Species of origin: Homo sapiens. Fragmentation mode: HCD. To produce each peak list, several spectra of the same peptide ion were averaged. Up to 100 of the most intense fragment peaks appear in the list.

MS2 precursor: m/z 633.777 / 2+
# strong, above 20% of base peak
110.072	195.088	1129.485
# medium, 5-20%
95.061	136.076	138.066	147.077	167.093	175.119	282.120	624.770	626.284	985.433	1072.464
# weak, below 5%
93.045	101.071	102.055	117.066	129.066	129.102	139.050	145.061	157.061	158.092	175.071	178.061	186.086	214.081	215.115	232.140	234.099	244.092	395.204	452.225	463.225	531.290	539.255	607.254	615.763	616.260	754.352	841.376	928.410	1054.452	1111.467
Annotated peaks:
* 175.119 = y1 +R
* 232.140 = y2 +G
* 395.204 = y3 +Y
* 452.225 = y4 +G
* 539.255 = y5 +S
* 626.284 = y6 +S
* 754.352 = y7 +Q
* 841.376 = y8 +S
* 928.410 = y9 +S
* 985.433 = y10 +G
* 1072.464 = y11 +S
* 1129.485 = y12 +G
* 195.088 = b2 +HG
* 282.120 = b3 +S
* 158.092 = y1-NH3
* 215.115 = y2-NH3
* 1054.452 = y11-H2O
* 1111.467 = y12-H2O
* 167.093 = a2
* 624.770 = precursor-H2O²⁺
* 117.066 = int(GS-CO)
* 145.061 = int(GS)
* 147.077 = int(SS-CO)
* 157.061 = int(SS-H2O)
* 175.071 = int(SS)
* 101.071 = Imm-Q
* 110.072 = Imm-H
* 136.076 = Imm-Y
Leading candidate: HGSGSSQSSGYGR (confidence 0.99)
Mods: none
Molecular formula: C49H75N19O21
Theoretical neutral mass: 1265.5385 Da
Explained intensity: 86%
Bonds covered: 12 of 12
Organism: Homo sapiens